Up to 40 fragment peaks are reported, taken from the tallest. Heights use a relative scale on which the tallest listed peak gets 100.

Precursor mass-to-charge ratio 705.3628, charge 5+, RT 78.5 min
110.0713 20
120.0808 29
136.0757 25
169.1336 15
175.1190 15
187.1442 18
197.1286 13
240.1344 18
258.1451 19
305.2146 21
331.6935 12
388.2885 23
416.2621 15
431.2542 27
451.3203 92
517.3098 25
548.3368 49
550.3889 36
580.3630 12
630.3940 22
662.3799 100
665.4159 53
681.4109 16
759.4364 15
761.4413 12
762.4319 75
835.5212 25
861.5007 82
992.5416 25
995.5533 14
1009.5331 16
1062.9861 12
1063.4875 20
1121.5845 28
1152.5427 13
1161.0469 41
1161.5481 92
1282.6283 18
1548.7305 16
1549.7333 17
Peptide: K(+304.21)DNVAGVTLPVFEHYHEGTDSYELTGLAR (prob. 55%) or (+304.21)-KDNVAGVTLPVFEHYHEGTDSYELTGLAR (prob. 35%)
From protein: V-type proton ATPase subunit D (Atp6v1d, P57746)
Residues: 98-126
Taxon: Mus musculus
Measured neutral mass: 3521.778 Da
Annotated peaks, assuming the first:
110.0713 20 imm H
120.0808 29 imm F
136.0757 25 imm Y
169.1336 15 n/a
175.1190 15 y1
187.1442 18 n/a
197.1286 13 n/a
240.1344 18 internal-GVT-18
258.1451 19 internal-GVT
305.2146 21 cleaved tag
331.6935 12 b3^2
388.2885 23 n/a
416.2621 15 y4
431.2542 27 n/a
451.3203 92 n/a
517.3098 25 y5
548.3368 49 b2
550.3889 36 n/a
580.3630 12 n/a
630.3940 22 y6
662.3799 100 b3
665.4159 53 n/a
681.4109 16 n/a
759.4364 15 y7
761.4413 12 b4
762.4319 75 n/a
835.5212 25 n/a
861.5007 82 n/a
992.5416 25 n/a
995.5533 14 n/a
1009.5331 16 y9
1062.9861 12 y18^2
1063.4875 20 y18^2 M+1
1121.5845 28 n/a
1152.5427 13 y20-17^2
1161.0469 41 y20^2
1161.5481 92 y20^2 M+1
1282.6283 18 y12
1548.7305 16 y14
1549.7333 17 y14 M+1

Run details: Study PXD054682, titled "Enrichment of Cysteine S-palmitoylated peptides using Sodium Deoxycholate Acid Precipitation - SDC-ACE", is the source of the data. The study covers Acyrthosiphon pisum and Mus musculus. Sample details: material: tissue membrane protein fraction (pooled TMT mix of six tissues); tmt channels: kidney, heart, brain, liver, brown adipose tissue, white adipose tissue (2 replicates each), tissue mixture; extract: SDC-ACE enriched de-palmitoylated peptides; method: TMTpro labelling, high pH RP fractionation, Orbitrap Exploris 480, HCD; fraction: high pH fraction 04. Enzyme used for proteolysis: trypsin. Fragmentation by HCD.